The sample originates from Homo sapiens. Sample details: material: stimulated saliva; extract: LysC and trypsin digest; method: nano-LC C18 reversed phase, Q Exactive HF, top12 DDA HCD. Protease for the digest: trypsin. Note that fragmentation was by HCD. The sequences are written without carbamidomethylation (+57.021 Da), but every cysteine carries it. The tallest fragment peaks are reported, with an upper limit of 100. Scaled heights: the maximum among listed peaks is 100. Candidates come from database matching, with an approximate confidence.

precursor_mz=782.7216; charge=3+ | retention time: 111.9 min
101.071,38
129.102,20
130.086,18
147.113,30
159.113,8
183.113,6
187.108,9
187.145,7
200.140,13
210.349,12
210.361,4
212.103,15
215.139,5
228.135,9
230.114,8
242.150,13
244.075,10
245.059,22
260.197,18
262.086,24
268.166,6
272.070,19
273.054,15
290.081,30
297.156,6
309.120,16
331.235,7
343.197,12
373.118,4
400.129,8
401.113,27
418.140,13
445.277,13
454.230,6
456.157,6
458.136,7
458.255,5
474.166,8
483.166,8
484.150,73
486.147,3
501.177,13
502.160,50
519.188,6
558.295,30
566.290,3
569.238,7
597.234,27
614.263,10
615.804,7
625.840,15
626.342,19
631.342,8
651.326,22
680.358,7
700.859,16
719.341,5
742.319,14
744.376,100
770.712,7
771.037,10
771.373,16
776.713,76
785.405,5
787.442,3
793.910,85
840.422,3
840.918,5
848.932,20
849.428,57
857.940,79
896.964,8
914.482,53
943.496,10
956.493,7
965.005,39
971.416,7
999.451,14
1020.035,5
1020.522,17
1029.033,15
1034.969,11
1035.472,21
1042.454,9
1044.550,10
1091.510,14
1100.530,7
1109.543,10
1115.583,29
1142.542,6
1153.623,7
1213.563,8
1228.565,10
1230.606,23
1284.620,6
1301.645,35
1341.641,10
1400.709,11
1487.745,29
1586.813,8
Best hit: Q[Deamidated]CQTLQVSVADAEQRGENALK - 99%
Molecular formula: C95H160N30O37S
Precursor error: +6.3 ppm
Source protein: Keratin, type II cytoskeletal 4 (KRT4, P19013)
Location: 375-395
Observed mass: 2345.143 Da
Assigned peaks:
744.38  y14²⁺
793.91  y15²⁺
857.94  y16²⁺
776.71  p-H2O³⁺
849.43  y16-NH3²⁺
914.48  y17²⁺
502.16  b4-NH3
965.01  y18²⁺
101.07  Q immonium
1301.65  y12
290.08  b2
147.11  y1
558.30  y10²⁺
1487.75  y14
1115.58  y10
401.11  b3-NH3
262.09  a2
1230.61  y11
651.33  y12²⁺
1035.47  b19-NH3²⁺
848.93  y16-H2O²⁺
129.10  y1-H2O
272.07  b2-H2O
130.09  y1-NH3
260.20  y2
1020.52  y19-NH3²⁺
700.86  y13²⁺
1029.03  y19²⁺
273.05  b2-NH3
212.10  internal-QT-H2O
742.32  b6-H2O
999.45  b18-H2O²⁺
1091.51  b20-H2O²⁺
445.28  y4
418.14  b3
501.18  b4-H2O
242.15  internal-LQ
200.14  internal-QV-CO
343.20  internal-QTL
1034.97  b19-H2O²⁺
1400.71  y13
1044.55  y9
614.26  b5-H2O
187.11  internal-VS
228.14  internal-QV
400.13  b3-H2O
1213.56  b11-H2O
159.11  internal-VS-CO
631.34  y6
230.11  internal-QT
1586.81  y15
956.49  y18-NH3²⁺
331.24  y3
187.15  internal-TL-CO
615.80  y11²⁺
1284.62  y12-NH3
519.19  b4
215.14  internal-TL
458.26  y8²⁺
1020.04  y19-H2O²⁺
787.44  y7